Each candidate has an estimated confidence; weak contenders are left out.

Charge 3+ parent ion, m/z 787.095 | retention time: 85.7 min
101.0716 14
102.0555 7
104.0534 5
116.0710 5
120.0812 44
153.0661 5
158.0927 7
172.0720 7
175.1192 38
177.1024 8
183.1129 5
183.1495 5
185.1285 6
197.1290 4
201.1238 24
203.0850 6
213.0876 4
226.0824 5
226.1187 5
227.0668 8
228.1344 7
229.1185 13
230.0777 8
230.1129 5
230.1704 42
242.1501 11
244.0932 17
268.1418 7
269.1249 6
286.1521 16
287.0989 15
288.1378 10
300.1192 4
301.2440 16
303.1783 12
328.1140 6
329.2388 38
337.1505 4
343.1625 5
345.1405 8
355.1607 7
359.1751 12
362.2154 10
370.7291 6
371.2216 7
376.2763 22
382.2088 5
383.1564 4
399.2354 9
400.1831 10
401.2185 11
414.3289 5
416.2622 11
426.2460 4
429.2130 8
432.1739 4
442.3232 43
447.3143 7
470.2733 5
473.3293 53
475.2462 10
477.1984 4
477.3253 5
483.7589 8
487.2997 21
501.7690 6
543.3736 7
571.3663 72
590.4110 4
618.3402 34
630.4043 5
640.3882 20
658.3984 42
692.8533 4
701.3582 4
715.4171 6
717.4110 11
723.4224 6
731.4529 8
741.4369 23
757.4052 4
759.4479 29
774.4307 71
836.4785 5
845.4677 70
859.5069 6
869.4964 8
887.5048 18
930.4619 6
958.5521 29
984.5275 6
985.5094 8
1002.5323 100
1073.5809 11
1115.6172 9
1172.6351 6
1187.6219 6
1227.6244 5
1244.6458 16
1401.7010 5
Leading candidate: [+229.1629]-VIESTQDLGNDLAGVMALQR
Est. probability: 0.99
Modified residues: a TMT 6/10/11-plex tag on the N-terminus
Elemental formula: C97[13C]4H172N27[15N]O34S
Calculated mass: 2358.2416 Da
Intensity explained: 76%
Bond coverage: 19 of 19
Organism: Mus musculus
Precursor neutral mass: 2358.263 Da
Assigned peaks:
mz,ion
101.0716,imm Q
102.0555,imm E
104.0534,imm M
158.0927,y_1-NH3
172.0720,int(GN)
175.1192,y_1
185.1285,int(LA)
201.1238,int(DL-CO)
203.0850,int(MA)
228.1344,int(AGV)
229.1185,int(DL)
230.0777,int(ND)
230.1129,int(TQ)
230.1704,whole tag
242.1501,int(LQ)
244.0932,int(QD)
286.1521,y_2-NH3
287.0989,int(GND)
288.1378,int(GVM)
301.2440,a_1
303.1783,y_2
329.2388,b_1
343.1625,int(NDL)
345.1405,int(TQD)
359.1751,int(AGVM)
399.2354,y_3-NH3
400.1831,int(DLGN)
414.3289,a_2
416.2622,y_3
432.1739,int(STQD)
442.3232,b_2
470.2733,y_4-NH3
487.2997,y_4
543.3736,a_3
571.3663,b_3
618.3402,y_5
630.4043,a_4
640.3882,b_4-H2O
658.3984,b_4
717.4110,y_6
731.4529,a_5
741.4369,b_5-H2O
757.4052,y_7-NH3
759.4479,b_5
774.4307,y_7
845.4677,y_8
859.5069,a_6
869.4964,b_6-H2O
887.5048,b_6
958.5521,y_9
984.5275,b_7-H2O
985.5094,b_7-NH3
1002.5323,b_7
1073.5809,y_10
1115.6172,b_8
1172.6351,b_9
1187.6219,y_11
1227.6244,y_12-NH3
1244.6458,y_12
1401.7010,b_11

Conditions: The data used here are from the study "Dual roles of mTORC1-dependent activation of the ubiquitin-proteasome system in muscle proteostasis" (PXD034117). Sample organism: Mus musculus. Experimental condition: material: skeletal muscle. Digestion of the proteins employed trypsin. The data come from Q Exactive HF.